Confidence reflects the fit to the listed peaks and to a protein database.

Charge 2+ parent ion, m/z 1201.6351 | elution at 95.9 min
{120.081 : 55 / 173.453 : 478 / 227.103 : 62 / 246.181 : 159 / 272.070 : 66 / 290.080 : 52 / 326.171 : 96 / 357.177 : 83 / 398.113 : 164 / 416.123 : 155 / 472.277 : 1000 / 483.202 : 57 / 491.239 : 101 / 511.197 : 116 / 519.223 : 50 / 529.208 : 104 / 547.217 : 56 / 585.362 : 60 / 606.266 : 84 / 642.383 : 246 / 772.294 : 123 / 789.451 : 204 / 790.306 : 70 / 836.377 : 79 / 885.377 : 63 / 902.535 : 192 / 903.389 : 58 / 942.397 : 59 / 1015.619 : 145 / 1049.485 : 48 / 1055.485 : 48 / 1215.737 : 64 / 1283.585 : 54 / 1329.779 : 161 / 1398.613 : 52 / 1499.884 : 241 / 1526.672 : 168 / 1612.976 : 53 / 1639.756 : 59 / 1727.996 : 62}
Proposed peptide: EC(cam)GSLQDLGINSIILFGIPEVK (confident)
Modified residues: carbamidomethylation on C2 | Calculated monoisotopic mass: 2401.2563 Da | Error: -0.3 ppm | Share of listed intensity explained: 71% | Bond coverage: 14 of 21 | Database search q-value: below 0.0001 | Protein match: Delta-aminolevulinic acid dehydratase (hemB, A0AA86DXA6) | Precursor neutral mass: 2401.256 Da
Peaks accounted for: 120.081 -> F immonium, 227.103 -> internal-PE, 246.181 -> y2, 272.070 -> b2-H2O, 290.080 -> b2, 326.171 -> internal-PEV, 416.123 -> b4-H2O, 472.277 -> y4, 519.223 -> a5, 529.208 -> b5-H2O, 547.217 -> b5, 585.362 -> y5, 642.383 -> y6, 772.294 -> b7-H2O, 789.451 -> y7, 790.306 -> b7, 885.377 -> b8-H2O, 902.535 -> y8, 903.389 -> b8, 942.397 -> b9-H2O, 1015.619 -> y9, 1055.485 -> b10-H2O, 1215.737 -> y11, 1329.779 -> y12, 1499.884 -> y14, 1612.976 -> y15, 1727.996 -> y16
Another precursor seems to contribute: ELNSFTALGADAYNVMVDAMNR (2+), giving 357.177 -> b3, 491.239 -> y4, 606.266 -> y5, 836.377 -> y7, 1049.485 -> y9, 1283.585 -> y11, 1398.613 -> y12, 1526.672 -> y14, 1639.756 -> y15

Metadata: Species in the dataset: Sulfurospirillum multivorans and Sulfurospirillum cavolei NBRC 109482. Recorded for this sample: material: cells; extract: crude extract, short SDS gel cleanup. Enzyme: trypsin. The fragmentation method was HCD, and the measurements were made on Orbitrap Fusion.